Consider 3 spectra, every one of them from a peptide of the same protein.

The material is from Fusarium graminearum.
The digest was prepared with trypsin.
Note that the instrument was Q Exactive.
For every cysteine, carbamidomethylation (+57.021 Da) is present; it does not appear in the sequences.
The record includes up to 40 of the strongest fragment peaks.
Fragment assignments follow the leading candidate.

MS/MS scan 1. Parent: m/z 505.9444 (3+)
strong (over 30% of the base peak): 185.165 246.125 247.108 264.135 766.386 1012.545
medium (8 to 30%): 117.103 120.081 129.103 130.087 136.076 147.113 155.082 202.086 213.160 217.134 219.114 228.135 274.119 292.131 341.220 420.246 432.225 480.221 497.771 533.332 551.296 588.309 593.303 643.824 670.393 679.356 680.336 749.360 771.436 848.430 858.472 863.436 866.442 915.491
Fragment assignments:
m/z 129.103: y1-H2O
m/z 130.087: y1-NH3
m/z 136.076: Imm-Y
m/z 147.113: y1
m/z 155.082: internal PG
m/z 185.165: a2
m/z 213.160: b2
m/z 228.135: internal VQ
m/z 264.135: internal QY-CO
m/z 292.131: internal QY
m/z 341.220: b3
m/z 420.246: y4
m/z 480.221: internal PGSTH
m/z 497.771: y10-H2O^2
m/z 533.332: y5
m/z 588.309: y11^2
m/z 593.303: internal PGSTHL
m/z 643.824: y12-NH3^2
m/z 670.393: y6
m/z 771.436: y7
m/z 858.472: y8
m/z 915.491: y9
m/z 1012.545: y10
Shortlist:
#1 IVQYPGSTHLSSVK (0.99)
Apparently also in the isolation window: FPSQTQFR [z=2] - y4 551.296, y5 679.356, y6 766.386, y7 863.436

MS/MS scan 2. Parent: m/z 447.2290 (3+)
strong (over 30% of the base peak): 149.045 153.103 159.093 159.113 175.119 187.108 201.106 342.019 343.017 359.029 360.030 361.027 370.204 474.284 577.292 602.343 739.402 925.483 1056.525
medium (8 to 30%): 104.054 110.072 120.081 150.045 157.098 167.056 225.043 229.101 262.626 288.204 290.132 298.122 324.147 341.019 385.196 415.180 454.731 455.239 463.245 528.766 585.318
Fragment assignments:
m/z 104.054: Imm-M
m/z 110.072: Imm-H
m/z 159.093: Imm-W
m/z 159.113: a2
m/z 175.119: y1
m/z 187.108: b2
m/z 201.106: internal PM-CO
m/z 229.101: internal PM
m/z 288.204: y2
m/z 324.147: internal WH
m/z 370.204: y5^2
m/z 385.196: y8^3
m/z 415.180: internal PMW
m/z 454.731: y6-NH3^2
m/z 463.245: y6^2
m/z 474.284: y3
m/z 528.766: y7^2
m/z 577.292: y8^2
m/z 585.318: y4-NH3
m/z 602.343: y4
m/z 739.402: y5
m/z 925.483: y6
m/z 1056.525: y7
Shortlist:
#1 VSPMWHQWLR (0.99)

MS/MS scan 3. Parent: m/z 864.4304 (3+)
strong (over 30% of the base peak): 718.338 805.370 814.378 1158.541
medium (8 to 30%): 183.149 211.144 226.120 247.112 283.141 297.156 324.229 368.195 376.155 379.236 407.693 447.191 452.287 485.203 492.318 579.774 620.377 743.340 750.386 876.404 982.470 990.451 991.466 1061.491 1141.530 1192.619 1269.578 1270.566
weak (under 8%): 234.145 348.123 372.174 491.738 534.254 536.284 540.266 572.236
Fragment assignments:
m/z 183.149: internal PL-CO
m/z 211.144: internal PL
m/z 226.120: internal PQ
m/z 234.145: y2
m/z 247.112: b2
m/z 283.141: internal PAN
m/z 297.156: internal APQ
m/z 324.229: internal PLL
m/z 348.123: internal M[Oxidation]EA
m/z 368.195: internal APQA
m/z 376.155: b3
m/z 379.236: internal PAPL
m/z 447.191: b4
m/z 452.287: internal PLLQ
m/z 485.203: internal PSGQD
m/z 492.318: internal PAPLL
m/z 534.254: y5
m/z 536.284: internal PQAAPA
m/z 572.236: internal PSGQDS
m/z 579.774: y12^2
m/z 620.377: internal PAPLLQ
m/z 718.338: y7
m/z 743.340: b7
m/z 805.370: y8
m/z 814.378: b8
m/z 876.404: y9
m/z 982.470: b10
m/z 990.451: y10
m/z 1061.491: y11
m/z 1158.541: y12
m/z 1269.578: y13-NH3
Shortlist:
#1 VM[Oxidation]EAPQAAPAPLLQPANASPSGQDSK (0.99)

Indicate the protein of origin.
Uncharacterized protein (FUG_LOCUS244950, A0A679NBN8, Gibberella zeae).

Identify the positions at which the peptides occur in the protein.
IVQYPGSTHLSSVK (56-69), VSPMWHQWLR (70-79), VMEAPQAAPAPLLQPANASPSGQDSK (118-143).

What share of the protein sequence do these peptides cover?
Coverage = 50/190 residues = 26%.